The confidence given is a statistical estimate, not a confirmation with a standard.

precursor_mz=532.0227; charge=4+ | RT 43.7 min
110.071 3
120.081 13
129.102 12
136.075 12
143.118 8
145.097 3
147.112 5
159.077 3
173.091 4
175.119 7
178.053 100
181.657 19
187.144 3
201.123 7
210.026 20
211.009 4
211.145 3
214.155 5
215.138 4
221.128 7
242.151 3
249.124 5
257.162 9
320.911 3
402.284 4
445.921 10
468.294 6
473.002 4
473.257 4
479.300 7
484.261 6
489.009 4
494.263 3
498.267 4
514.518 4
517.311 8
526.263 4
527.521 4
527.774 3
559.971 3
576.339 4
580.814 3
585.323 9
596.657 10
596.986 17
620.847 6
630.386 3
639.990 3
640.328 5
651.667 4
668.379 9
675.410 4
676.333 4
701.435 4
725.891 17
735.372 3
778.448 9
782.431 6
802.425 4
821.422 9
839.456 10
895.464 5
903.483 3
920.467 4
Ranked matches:
1) ATM[+15.9949]QNLN[+0.9840]DRLASYLDKVR [98%]
Mods: oxidation on M3 and deamidation on N7; Chemical formula: C89H149N27O31S; Calculated mass: 2124.0634 Da; Precursor mass error: -0.8 ppm; Intensity explained: 25%; Bonds covered: 10 of 17
Peaks accounted for: 175.12 y(1) | 402.28 y(3) | 517.31 y(4) | 630.39 y(5) | 668.38 y(11)^2 | 445.92 y(11)^3 | 725.89 y(12)^2 | 484.26 y(12)^3 | 782.43 y(13)^2 | 839.46 y(14)^2 | 559.97 y(14)^3 | 903.48 y(15)^2 | 651.67 y(16)^3 | 173.09 b(2) | 257.16 y(2)-NH3 | 145.10 a(2) | 527.52 p-H2O^4 | 527.77 p-NH3^4 | 136.08 immonium Y

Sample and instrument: The sample material stems from Mus musculus. The sample: material: keratinocytes; genotype: Cre-inducible TurboID-MAP3K1 transgenic. For digestion, trypsin was used. The peptide ions were fragmented by HCD; the mass spectrometer was Orbitrap Eclipse.